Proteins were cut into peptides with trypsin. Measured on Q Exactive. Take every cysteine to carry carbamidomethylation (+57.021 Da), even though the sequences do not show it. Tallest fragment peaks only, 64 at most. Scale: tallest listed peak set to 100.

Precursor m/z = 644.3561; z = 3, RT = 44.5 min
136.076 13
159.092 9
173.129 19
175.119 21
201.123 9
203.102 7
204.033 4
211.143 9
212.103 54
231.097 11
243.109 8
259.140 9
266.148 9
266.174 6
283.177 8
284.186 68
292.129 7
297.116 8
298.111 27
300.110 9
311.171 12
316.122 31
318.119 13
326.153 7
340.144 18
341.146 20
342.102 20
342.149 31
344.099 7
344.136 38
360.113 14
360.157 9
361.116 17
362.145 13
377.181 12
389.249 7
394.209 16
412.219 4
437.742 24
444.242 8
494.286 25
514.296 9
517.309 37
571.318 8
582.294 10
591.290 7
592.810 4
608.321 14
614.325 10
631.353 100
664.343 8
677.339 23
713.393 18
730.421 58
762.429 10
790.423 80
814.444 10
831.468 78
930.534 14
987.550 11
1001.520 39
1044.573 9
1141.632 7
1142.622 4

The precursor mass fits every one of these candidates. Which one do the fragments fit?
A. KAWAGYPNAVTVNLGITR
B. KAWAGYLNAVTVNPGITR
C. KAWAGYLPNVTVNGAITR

C fits best. How many b and y ions does each candidate match? 3 for A, 7 for B and 14 for C.

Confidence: 99%
Annotated peaks:
631.353 → y6
790.423 → b7
831.468 → y8
730.421 → y7
212.103 → PN internal
1001.520 → b9
517.309 → y5
677.339 → b6
175.119 → y1
173.129 → VT-28 internal
713.393 → y7-17
930.534 → y9
136.076 → immonium Y
311.171 → PNV internal
614.325 → y6-17
814.444 → y8-17
762.429 → a7
201.123 → VT internal
259.140 → y2-17
1044.573 → y10
159.092 → immonium W
211.143 → LP internal
444.242 → b8(2+)
243.109 → NGA internal
571.318 → y11(2+)
292.129 → AGY internal
1141.632 → y11
389.249 → y3
592.810 → b11-17(2+)
412.219 → PNVT internal